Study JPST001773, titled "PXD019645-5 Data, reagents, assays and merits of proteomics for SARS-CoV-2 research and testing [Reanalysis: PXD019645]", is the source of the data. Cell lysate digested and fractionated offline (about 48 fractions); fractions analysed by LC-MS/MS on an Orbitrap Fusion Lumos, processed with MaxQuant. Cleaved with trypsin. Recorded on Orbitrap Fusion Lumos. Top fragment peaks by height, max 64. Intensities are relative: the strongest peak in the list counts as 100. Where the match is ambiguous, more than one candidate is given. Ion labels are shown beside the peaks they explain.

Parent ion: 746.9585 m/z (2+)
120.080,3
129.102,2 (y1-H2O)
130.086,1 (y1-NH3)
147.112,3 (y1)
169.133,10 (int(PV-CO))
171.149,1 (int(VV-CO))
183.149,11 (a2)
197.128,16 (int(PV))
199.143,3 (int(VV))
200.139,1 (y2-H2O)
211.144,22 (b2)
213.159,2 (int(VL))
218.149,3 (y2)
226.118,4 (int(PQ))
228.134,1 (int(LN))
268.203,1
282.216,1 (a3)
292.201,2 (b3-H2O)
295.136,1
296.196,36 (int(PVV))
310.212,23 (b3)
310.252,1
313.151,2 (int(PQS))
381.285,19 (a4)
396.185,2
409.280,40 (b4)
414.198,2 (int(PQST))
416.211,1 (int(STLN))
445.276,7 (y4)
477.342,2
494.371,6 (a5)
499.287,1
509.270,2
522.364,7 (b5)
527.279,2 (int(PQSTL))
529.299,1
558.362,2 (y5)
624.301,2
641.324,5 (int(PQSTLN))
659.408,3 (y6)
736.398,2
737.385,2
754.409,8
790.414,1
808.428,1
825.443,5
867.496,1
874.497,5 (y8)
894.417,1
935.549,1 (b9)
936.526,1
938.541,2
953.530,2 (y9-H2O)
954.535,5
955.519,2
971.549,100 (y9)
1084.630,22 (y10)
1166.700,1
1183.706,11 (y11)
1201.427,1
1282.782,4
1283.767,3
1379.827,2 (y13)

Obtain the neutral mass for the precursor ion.
1491.902 Da, calculated as (m/z − 1.00728) × 2.

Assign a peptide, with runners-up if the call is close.
1. LPVVLPQSTLNLAK (very high, 99%)

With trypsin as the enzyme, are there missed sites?
None.

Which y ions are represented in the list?
y1, y2, y4, y5, y6, y8, y9, y10, y11 and y13.

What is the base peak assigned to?
m/z 971.549 is assigned as y9, that is, the last 9 residues (PQSTLNLAK), charge 1+.